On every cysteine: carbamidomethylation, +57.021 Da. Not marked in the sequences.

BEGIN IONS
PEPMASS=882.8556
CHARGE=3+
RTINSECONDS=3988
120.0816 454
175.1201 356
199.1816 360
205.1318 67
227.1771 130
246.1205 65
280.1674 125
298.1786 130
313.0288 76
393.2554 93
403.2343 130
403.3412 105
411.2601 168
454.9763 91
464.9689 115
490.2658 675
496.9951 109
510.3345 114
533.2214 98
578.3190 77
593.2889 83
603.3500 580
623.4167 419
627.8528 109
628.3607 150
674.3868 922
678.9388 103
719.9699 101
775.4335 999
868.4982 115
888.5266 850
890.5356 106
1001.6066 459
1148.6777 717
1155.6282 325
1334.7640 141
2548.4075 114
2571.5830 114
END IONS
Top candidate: LIPSIIVLNMFASVFLLTAISLDR (0.95)
Chemical formula: C125H208N28O32S
Explained intensity: 79%
Protein: C3a anaphylatoxin chemotactic receptor (C3AR1, Q16581)
Location: 97-120
Taxon: Homo sapiens
Precursor neutral mass: 2645.545 Da
Order taken from the database: P3-S4, I5-A12, S13-V14, L22-D23
Peak identities: Imm-F at 120.0816, y1 at 175.1201, a2 at 199.1816, b2 at 227.1771, IPS-H2O internal at 280.1674, IPS internal at 298.1786, b4-H2O at 393.2554, y3 at 403.2343, b4 at 411.2601, y4 at 490.2658, PSIIV internal at 510.3345, y5 at 603.3500, PSIIVL internal at 623.4167, y6 at 674.3868, y7 at 775.4335, y8 at 888.5266, y9 at 1001.6066, y10 at 1148.6777, y12 at 1334.7640

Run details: Origin (species): Homo sapiens. For digestion, trypsin was used. Peptides were fragmented with HCD.